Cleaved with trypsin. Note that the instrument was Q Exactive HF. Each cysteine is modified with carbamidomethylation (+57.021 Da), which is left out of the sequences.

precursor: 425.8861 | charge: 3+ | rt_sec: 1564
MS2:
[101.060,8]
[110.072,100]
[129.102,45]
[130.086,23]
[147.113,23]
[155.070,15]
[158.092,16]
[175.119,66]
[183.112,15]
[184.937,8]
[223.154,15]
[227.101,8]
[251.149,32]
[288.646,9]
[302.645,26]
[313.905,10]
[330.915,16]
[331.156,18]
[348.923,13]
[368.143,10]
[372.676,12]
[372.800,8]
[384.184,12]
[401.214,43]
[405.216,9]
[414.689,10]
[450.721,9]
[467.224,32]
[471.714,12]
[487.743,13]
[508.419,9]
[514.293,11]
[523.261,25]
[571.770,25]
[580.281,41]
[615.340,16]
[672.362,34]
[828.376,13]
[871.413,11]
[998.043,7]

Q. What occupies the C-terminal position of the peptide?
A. R (arginine).

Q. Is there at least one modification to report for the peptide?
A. Nope.

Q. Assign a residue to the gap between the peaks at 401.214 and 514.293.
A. Delta = 113.079; match: leucine or isoleucine (L/I) (residue mass 113.084).

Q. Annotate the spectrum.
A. 175.119 (y1) | 401.214 (y3) | 514.293 (y4) | 615.340 (y5) | 672.362 (y6) | 405.216 (y7(2+)) | 251.149 (b2) | 467.224 (b4) | 302.645 (b5(2+)) | 331.156 (b6(2+)) | 158.092 (y1-NH3) | 384.184 (y3-NH3) | 372.676 (b7-H2O(2+)) | 223.154 (a2) | 227.101 (int. PE) | 110.072 (H immonium)

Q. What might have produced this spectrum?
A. HLTDHGTLPER
Posterior probability: 0.99